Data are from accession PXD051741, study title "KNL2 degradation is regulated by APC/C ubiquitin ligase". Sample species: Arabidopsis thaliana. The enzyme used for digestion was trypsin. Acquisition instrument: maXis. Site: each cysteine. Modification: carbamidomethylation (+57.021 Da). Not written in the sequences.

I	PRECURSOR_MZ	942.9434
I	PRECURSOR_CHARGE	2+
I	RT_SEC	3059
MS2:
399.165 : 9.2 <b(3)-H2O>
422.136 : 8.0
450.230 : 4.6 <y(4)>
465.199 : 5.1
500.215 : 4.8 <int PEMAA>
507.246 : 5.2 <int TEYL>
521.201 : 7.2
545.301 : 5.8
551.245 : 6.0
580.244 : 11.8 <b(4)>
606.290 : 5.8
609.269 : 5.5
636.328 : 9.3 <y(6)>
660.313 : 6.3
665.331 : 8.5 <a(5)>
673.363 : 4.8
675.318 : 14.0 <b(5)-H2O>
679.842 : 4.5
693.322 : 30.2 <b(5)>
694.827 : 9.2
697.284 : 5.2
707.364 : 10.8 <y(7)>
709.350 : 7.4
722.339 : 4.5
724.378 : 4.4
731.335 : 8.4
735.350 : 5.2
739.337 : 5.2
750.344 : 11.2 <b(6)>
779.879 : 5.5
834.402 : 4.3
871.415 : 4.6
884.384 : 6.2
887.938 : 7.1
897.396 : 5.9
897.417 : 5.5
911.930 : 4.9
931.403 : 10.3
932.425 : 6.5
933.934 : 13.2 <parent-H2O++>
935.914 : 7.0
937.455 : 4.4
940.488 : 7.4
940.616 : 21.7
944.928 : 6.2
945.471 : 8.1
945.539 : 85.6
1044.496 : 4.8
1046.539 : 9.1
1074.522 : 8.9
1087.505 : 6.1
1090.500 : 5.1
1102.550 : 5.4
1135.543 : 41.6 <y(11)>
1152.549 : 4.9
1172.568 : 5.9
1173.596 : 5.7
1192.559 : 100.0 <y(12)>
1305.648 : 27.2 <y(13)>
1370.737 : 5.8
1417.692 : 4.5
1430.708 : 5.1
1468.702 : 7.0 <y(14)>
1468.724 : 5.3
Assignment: WTEYLGPEMAASVSSTR
P(correct): 90%
Chemical formula: C82H125N21O28S
Calculated monoisotopic mass: 1883.8724 Da
Error: -0.1 ppm
Share of listed intensity explained: 44%
Cleavages seen: 7 of 16
Observed mass: 1883.872 Da